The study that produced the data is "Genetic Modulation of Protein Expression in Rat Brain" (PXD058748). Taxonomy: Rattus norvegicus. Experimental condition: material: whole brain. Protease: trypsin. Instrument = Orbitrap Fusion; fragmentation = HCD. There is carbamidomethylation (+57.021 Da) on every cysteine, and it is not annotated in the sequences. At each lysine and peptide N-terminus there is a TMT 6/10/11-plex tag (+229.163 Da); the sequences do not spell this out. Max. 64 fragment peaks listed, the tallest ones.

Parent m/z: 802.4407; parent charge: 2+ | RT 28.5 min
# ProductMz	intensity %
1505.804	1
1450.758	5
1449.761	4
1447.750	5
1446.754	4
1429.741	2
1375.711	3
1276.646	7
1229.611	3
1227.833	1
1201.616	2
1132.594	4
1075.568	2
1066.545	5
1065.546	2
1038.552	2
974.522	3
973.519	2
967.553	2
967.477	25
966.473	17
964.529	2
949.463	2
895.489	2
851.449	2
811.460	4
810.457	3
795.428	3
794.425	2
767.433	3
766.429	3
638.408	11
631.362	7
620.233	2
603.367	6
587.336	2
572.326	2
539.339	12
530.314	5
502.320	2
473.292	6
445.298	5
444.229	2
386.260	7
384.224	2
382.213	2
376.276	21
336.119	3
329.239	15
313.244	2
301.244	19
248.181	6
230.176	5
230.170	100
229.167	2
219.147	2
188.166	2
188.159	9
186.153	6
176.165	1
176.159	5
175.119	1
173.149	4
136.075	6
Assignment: VGSGTYGDVYK (confidence 0.99)
Formula: C67[13C]8H116N14[15N]2O22 | Precursor error: +0.6 ppm | Explained intensity: 63% | Backbone bonds with an ion: 10 of 10 | Taxon: Rattus norvegicus | Order taken from the database: none
Assigned peaks: 376.276 is y1 | 539.339 is y2 | 638.408 is y3 | 810.457 is y5 | 973.519 is y6 | 329.239 is b1 | 386.260 is b2 | 473.292 is b3 | 530.314 is b4 | 631.362 is b5 | 794.425 is b6 | 851.449 is b7 | 966.473 is b8 | 1065.546 is b9 | 301.244 is a1 | 445.298 is a3 | 502.320 is a4 | 603.367 is a5 | 766.429 is a6 | 336.119 is int. YGD | 136.075 is immonium Y | 230.170 is cleaved tag